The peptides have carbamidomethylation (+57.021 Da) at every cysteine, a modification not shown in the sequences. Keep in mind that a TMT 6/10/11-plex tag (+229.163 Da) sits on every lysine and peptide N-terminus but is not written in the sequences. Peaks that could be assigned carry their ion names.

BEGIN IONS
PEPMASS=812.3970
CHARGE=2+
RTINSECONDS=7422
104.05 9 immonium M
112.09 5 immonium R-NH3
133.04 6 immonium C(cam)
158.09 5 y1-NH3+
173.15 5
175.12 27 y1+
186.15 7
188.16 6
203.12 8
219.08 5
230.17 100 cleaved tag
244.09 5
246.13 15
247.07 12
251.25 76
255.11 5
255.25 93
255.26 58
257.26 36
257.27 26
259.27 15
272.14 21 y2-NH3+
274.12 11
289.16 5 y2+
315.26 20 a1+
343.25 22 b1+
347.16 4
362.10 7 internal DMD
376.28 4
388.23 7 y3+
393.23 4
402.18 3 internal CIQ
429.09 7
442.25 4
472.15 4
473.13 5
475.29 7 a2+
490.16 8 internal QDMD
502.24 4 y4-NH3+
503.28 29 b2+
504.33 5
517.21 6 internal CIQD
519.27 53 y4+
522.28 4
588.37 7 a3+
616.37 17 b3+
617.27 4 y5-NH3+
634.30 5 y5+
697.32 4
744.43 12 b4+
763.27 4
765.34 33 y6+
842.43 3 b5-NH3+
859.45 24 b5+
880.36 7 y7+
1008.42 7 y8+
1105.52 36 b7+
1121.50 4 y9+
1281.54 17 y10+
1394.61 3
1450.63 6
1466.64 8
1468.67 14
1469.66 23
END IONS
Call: ICIQDMDMVNR [very strong]
Modifications: only the fixed ones
Elemental formula: C63[13C]4H115N18[15N]O21S3
Calculated mass: 1622.7782 Da
Mass error: +0.8 ppm
Matched intensity: 52%
Observed mass: 1622.779 Da
Order taken from the database: none

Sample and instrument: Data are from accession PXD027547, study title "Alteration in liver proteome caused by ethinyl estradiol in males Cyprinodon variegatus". The sample was obtained from Cyprinodon variegatus. Proteins were cut into peptides with trypsin. The experiment used LTQ Orbitrap Elite as its mass spectrometer.